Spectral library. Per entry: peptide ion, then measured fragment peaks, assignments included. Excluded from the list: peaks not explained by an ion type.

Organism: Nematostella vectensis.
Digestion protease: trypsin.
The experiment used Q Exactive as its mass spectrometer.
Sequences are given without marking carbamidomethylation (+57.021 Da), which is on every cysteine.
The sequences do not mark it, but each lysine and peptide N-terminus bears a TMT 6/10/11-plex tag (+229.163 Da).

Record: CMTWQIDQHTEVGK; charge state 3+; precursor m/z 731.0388
101.071  185 = imm. Q
110.071  1000 = imm. H
159.091  207 = imm. W
221.102  107 = int. HT-H2O
230.169  493 = cleaved tag
239.113  94 = int. HT
266.124  49 = int. QH
315.144  60 = int. WQ
362.205  45 = a1
376.274  259 = y1
433.296  709 = y2
521.240  139 = b2
532.363  427 = y3
604.275  58 = b3-H2O
622.286  426 = b3
643.397  66 = y4-H2O
661.406  465 = y4
762.452  685 = y5
780.370  66 = a4
790.354  101 = b4-H2O
808.366  62 = b4
881.501  247 = y6-H2O
899.511  251 = y6
936.423  498 = b5
1009.559  116 = y7-H2O
1049.507  132 = b6
1142.596  76 = y8
1164.533  505 = b7
1264.597  57 = a8
1292.592  220 = b8
1429.651  83 = b9
1512.686  74 = b10-H2O
1530.697  51 = b10
1641.732  60 = b11-H2O
1659.735  52 = b11
Chance of being right: 99%

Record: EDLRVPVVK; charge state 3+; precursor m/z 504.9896
102.055  26 = imm. E
112.087  43 = imm. R-NH3
169.133  96 = int. VP-CO
197.128  60 = int. VP
230.169  257 = cleaved tag
270.191  56 = int. LR
331.217  18 = a1
336.235  86 = y4²⁺
369.261  16 = int. LRV
376.274  229 = y1
421.748  31 = b5²⁺
474.238  710 = b2
475.342  216 = y2
519.810  52 = b7²⁺
574.410  81 = y3
577.874  42 = y8²⁺
587.321  62 = b3
671.462  336 = y4
726.395  135 = b4-NH3
743.422  352 = b4
770.531  77 = y5
825.463  62 = b5-NH3
1039.716  1000 = y7
1137.681  21 = b8
Chance of being right: 99%

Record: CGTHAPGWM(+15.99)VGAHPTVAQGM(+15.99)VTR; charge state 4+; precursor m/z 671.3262
110.071  1000 = imm. H
159.091  109 = imm. W
175.118  86 = y1
230.169  160 = cleaved tag
341.160  70 = int. PGW
447.221  49 = b2
488.195  69 = int. PGWM(+15.99)
515.292  69 = y5-CH4SO
530.258  66 = b3-H2O
579.290  60 = y5
643.354  57 = y6-CH4SO
657.332  617 = a4
667.316  126 = b4-H2O
685.327  927 = b4
707.350  75 = y6
714.387  152 = y7-CH4SO
728.369  126 = a5
756.364  412 = b5
778.382  104 = y7
813.455  99 = y8-CH4SO
877.454  65 = y8
910.440  62 = b7
914.502  70 = y9-CH4SO
978.502  45 = y9
1011.555  394 = y10-CH4SO
1075.553  204 = y10
1148.614  71 = y11-CH4SO
1179.551  46 = b9-CH4SO
1243.546  69 = b9
1276.672  52 = y13-CH4SO
1335.641  55 = b11-CH4SO
1399.639  73 = b11
1470.677  55 = b12
1862.926  98 = y18-CH4SO
Chance of being right: 98%

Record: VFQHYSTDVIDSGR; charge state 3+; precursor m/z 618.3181
101.071  25 = imm. Q
110.071  1000 = imm. H
112.087  24 = imm. R-NH3
120.080  29 = imm. F
136.075  304 = imm. Y
158.092  53 = y1-NH3
175.118  100 = y1
187.107  11 = int. DV-CO
215.102  11 = int. DV
215.113  21 = y2-NH3
223.107  22 = int. YS-CO
230.169  89 = cleaved tag
232.139  15 = y2
251.102  17 = int. YS
273.133  22 = int. HY-CO
286.102  11 = int. STD-H2O
301.128  24 = int. HY
301.242  40 = a1
304.112  29 = int. STD
316.149  16 = int. TDV
319.171  324 = y3
329.237  97 = b1
403.181  22 = int. STDV
417.172  16 = y4-NH3
434.198  53 = y4
448.311  13 = a2
467.175  11 = int. YSTD
476.305  152 = b2
547.281  63 = y5
576.369  92 = a3
604.363  568 = b3
646.349  136 = y6
713.427  128 = a4
723.411  15 = b4-H2O
741.422  290 = b4
761.375  55 = y7
862.423  70 = y8
876.490  40 = a5
904.484  44 = b5
931.447  15 = y9-H2O
949.455  180 = y9
973.505  28 = b6-H2O
991.515  36 = b6
1112.518  75 = y10
1189.579  18 = b8-H2O
1207.594  59 = b8
1249.579  12 = y11
Chance of being right: 99%

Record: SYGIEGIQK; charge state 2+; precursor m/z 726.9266
136.075  35 = imm. Y
230.169  1000 = cleaved tag
289.206  106 = a1
317.201  299 = b1
376.274  335 = y1
452.269  92 = a2
480.264  138 = b2
504.332  285 = y2
537.285  225 = b3
617.416  60 = y3
622.373  135 = a4
650.368  196 = b4
674.437  300 = y4
751.415  49 = a5
779.411  231 = b5
785.468  38 = y5-H2O
803.479  199 = y5
836.432  251 = b6
916.562  53 = y6
921.521  84 = a7
949.515  189 = b7
973.584  149 = y7
1049.584  24 = a8
1077.574  106 = b8
1136.647  142 = y8
Chance of being right: 99%

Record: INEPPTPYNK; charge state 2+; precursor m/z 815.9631
171.112  19 = int. PT-CO
199.107  22 = int. PT
230.169  965 = cleaved tag
296.159  57 = int. PPT
315.258  257 = a1
343.253  314 = b1
376.274  203 = y1
429.301  42 = a2
457.296  307 = b2
473.291  23 = y2-NH3
490.317  132 = y2
558.343  410 = a3
586.338  647 = b3
653.380  30 = y3
670.317  35 = int. PPTPYN
683.390  128 = b4
750.432  592 = y4
806.956  65 = parent-H2O²⁺
833.469  20 = y5-H2O
851.479  74 = y5
853.495  40 = a6
881.489  126 = b6
948.531  195 = y6
1027.576  36 = y7-H2O
1028.558  31 = y7-NH3
1045.585  1000 = y7
1141.601  21 = b8
1156.617  64 = y8-H2O
1174.627  29 = y8
1255.648  24 = b9
1271.641  27 = y9-NH3
1288.669  100 = y9
Chance of being right: 99%